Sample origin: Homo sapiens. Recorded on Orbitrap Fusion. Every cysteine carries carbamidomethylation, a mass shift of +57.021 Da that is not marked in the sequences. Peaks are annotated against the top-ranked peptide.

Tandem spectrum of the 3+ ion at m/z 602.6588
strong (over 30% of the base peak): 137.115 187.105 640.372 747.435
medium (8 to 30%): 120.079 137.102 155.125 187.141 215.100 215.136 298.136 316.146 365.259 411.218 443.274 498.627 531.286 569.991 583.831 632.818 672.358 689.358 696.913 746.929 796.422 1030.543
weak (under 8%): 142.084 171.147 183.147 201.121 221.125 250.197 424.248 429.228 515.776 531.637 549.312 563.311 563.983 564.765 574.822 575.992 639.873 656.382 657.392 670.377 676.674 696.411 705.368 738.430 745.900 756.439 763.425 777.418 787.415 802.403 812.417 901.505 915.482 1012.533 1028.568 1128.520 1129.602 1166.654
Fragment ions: 155.125 [y1], 365.259 [y3], 1128.520 [y9], 564.765 [y9^2], 632.818 [y10^2], 689.358 [y11^2], 745.900 [y12^2], 796.422 [y13^2], 531.286 [y13^3], 215.100 [b2], 316.146 [b3], 429.228 [b4], 137.115 [y1-18], 250.197 [y2-18], 901.505 [y8-98], 1030.543 [y9-98], 515.776 [y9-98^2], 1166.654 [y10-98], 583.831 [y10-98^2], 640.372 [y11-98^2], 696.913 [y12-98^2], 747.435 [y13-98^2], 787.415 [y13-18^2], 298.136 [b3-18], 411.218 [b4-18], 672.358 [b12-98^2], 777.418 [b14-98^2], 187.105 [a2], 569.991 [p-98^3], 187.141 [TL-28 internal], 201.121 [VT internal], 215.136 [TL internal]
Candidates:
* DVTLLK(+8.01)ETER(+10.01)AS(+79.97)PIK(+8.01) (90%)
* DVTLLK(+8.01)ET(+79.97)ER(+10.01)ASPIK(+8.01) (5%)
Chemical formula: C56[13C]18H131N12[15N]8O28P | Precursor mass error: -0.0 ppm | Matched intensity: 73% | Bonds covered: 7 of 14 | From protein: Microtubule-associated protein 4 (MAP4, P27816) | Protein positions: 347-361 | Taxon: Homo sapiens | Order not fixed by the main ion series: D1-V2, E7-S12, P13-I14